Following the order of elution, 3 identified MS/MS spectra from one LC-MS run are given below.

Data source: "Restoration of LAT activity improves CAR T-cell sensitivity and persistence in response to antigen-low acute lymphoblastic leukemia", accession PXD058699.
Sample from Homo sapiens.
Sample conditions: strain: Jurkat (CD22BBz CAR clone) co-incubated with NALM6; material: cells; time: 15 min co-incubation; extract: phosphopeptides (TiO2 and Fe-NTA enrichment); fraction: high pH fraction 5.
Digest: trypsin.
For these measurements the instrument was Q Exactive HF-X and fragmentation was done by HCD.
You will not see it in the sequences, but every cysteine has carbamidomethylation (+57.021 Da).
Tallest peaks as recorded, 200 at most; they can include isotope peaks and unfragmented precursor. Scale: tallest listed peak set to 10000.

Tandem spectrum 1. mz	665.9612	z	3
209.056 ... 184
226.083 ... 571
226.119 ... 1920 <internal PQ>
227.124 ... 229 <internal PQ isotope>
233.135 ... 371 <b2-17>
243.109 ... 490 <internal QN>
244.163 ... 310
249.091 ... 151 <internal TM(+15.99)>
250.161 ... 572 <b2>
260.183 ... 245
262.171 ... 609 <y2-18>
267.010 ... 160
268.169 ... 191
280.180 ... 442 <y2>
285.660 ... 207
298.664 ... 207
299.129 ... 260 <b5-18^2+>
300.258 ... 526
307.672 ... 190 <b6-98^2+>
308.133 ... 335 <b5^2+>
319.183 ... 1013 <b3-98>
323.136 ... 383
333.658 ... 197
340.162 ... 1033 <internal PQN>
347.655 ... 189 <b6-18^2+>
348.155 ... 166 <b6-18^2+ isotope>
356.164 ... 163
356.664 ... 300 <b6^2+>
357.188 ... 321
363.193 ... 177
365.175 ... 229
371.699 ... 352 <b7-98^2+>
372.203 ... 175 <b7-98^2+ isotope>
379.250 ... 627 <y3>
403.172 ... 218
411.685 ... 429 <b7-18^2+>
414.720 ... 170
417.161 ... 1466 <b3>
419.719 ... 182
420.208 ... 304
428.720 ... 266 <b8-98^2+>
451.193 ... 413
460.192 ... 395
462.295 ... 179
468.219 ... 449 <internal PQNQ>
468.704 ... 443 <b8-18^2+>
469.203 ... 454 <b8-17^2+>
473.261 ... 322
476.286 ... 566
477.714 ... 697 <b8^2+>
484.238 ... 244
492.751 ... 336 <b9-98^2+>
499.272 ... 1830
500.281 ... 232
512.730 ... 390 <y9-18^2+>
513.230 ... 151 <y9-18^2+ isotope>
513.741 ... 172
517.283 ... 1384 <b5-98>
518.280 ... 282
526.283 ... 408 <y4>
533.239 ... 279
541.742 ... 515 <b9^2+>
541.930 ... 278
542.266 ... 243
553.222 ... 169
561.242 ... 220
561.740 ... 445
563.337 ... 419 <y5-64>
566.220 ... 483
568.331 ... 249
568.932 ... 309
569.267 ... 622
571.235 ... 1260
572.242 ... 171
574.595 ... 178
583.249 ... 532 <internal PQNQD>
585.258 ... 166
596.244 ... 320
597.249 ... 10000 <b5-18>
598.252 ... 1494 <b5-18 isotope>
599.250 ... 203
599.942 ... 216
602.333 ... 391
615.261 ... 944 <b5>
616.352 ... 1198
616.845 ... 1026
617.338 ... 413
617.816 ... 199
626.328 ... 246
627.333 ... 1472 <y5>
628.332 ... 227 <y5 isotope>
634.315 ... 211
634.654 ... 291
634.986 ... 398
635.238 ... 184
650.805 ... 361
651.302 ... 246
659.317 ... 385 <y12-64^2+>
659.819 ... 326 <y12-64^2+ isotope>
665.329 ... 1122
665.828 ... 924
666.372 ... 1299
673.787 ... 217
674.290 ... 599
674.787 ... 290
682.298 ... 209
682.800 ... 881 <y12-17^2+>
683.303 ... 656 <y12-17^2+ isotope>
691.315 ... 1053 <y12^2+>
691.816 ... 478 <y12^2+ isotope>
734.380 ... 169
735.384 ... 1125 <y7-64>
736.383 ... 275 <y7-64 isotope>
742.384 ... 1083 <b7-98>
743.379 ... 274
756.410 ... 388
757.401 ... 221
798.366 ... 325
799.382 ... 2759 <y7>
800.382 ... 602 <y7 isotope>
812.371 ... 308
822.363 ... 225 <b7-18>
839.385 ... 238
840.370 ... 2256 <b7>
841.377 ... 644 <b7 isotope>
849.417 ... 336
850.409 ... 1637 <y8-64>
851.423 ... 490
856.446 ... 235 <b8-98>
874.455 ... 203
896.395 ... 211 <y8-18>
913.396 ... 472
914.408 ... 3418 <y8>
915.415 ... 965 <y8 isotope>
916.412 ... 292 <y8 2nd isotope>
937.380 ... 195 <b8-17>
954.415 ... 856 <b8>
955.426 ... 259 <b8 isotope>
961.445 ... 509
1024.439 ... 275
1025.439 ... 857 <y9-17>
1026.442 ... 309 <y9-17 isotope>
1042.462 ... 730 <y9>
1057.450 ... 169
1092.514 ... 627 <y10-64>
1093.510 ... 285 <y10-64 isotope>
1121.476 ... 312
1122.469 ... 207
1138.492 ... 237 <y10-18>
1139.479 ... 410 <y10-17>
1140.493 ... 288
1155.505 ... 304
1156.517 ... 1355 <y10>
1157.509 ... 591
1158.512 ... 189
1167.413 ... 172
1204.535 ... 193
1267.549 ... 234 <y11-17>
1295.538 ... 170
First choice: SR(+6.02)S(+79.97)PTPQNQDGDTM(+15.99)VEK(+4.03)
Certainty: 98%

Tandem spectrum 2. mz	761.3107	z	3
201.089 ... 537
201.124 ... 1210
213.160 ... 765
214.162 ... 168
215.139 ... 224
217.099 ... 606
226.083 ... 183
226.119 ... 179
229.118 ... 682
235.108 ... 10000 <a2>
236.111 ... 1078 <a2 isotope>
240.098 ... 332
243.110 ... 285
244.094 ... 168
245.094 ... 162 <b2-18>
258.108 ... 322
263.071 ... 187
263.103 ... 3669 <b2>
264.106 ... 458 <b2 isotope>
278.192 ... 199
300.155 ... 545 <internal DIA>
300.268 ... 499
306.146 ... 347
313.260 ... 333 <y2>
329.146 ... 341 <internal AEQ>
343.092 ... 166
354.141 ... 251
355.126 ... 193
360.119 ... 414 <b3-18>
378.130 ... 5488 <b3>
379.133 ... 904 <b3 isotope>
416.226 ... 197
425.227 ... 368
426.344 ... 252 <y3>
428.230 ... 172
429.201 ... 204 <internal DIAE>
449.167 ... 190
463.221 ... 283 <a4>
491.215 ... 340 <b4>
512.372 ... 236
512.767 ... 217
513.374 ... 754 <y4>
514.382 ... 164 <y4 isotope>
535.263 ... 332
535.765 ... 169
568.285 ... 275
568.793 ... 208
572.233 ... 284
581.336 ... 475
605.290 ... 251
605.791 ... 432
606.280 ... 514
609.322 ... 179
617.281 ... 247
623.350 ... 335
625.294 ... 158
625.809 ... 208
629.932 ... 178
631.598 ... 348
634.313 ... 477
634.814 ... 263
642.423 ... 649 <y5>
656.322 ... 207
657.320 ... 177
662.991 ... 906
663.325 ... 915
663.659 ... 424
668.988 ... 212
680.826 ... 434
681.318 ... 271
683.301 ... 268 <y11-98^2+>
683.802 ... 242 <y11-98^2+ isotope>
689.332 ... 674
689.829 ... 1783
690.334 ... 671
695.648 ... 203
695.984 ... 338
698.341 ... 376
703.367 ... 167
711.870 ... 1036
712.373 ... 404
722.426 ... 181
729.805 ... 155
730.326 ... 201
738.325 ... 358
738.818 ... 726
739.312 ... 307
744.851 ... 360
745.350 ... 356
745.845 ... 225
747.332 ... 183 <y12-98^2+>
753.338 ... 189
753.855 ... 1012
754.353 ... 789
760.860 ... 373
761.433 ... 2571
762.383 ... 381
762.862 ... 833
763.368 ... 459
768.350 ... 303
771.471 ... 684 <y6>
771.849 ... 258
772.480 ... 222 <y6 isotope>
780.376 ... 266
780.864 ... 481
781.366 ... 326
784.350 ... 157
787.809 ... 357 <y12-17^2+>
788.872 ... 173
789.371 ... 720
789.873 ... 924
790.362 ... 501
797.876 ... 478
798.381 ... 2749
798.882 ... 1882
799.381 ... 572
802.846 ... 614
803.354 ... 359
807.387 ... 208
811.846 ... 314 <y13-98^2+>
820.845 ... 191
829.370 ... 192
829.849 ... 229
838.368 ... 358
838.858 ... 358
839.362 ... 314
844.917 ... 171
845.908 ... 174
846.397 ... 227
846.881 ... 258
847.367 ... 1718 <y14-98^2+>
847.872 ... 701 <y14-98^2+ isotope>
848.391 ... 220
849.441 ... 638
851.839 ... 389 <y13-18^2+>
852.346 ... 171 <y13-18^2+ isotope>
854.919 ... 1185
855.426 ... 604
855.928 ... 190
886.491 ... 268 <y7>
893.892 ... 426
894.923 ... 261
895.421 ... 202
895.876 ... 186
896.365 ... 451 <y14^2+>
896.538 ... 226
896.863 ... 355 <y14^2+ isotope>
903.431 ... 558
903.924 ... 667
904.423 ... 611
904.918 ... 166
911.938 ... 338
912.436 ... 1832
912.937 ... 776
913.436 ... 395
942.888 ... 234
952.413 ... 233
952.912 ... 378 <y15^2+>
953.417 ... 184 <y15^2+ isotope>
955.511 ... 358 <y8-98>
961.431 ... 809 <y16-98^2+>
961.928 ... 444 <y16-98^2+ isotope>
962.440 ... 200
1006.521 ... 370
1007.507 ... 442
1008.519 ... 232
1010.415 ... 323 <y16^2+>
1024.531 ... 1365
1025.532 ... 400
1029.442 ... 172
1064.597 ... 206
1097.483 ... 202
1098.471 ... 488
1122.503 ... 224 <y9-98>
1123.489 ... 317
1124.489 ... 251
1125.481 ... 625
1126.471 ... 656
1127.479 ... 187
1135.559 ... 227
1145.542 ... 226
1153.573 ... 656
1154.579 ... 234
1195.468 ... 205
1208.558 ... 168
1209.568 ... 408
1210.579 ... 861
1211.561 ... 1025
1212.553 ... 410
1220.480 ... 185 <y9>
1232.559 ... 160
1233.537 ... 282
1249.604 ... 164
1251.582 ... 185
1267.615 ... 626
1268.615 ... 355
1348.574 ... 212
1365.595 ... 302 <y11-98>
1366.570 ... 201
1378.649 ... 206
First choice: DFDIAEQNES(+79.97)S(+79.97)DEESLR(+6.02)K(+4.03)
Certainty: 99%

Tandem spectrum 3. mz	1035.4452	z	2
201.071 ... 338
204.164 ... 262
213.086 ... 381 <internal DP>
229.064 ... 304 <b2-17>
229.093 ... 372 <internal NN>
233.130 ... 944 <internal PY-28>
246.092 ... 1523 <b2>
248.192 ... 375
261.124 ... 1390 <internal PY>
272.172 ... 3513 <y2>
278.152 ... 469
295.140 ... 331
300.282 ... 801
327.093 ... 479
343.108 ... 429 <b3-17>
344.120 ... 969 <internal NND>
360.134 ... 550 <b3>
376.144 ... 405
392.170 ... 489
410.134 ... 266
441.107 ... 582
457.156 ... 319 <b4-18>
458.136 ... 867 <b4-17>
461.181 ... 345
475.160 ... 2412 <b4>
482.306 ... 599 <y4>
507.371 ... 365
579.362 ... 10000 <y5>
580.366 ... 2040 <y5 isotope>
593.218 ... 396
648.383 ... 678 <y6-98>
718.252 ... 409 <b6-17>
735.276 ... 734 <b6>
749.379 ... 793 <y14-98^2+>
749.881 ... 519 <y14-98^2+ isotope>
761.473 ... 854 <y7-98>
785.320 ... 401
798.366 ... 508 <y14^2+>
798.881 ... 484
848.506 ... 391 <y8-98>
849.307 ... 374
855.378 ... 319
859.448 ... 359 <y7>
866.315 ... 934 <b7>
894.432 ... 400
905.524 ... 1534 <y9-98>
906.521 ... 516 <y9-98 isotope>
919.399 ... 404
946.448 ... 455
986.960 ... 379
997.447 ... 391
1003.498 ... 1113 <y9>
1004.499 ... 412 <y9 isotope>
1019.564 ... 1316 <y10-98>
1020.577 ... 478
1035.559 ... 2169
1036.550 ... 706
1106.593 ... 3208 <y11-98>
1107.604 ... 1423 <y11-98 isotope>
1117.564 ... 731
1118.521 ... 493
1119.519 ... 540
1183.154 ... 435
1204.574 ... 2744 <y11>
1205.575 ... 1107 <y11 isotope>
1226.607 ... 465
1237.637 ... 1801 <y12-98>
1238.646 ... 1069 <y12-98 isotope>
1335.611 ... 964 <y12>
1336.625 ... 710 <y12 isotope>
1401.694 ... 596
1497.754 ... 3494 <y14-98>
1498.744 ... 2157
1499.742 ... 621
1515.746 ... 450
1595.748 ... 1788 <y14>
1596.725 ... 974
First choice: MNNDPYMSNGSLS(+79.97)PPIPR
Certainty: 99%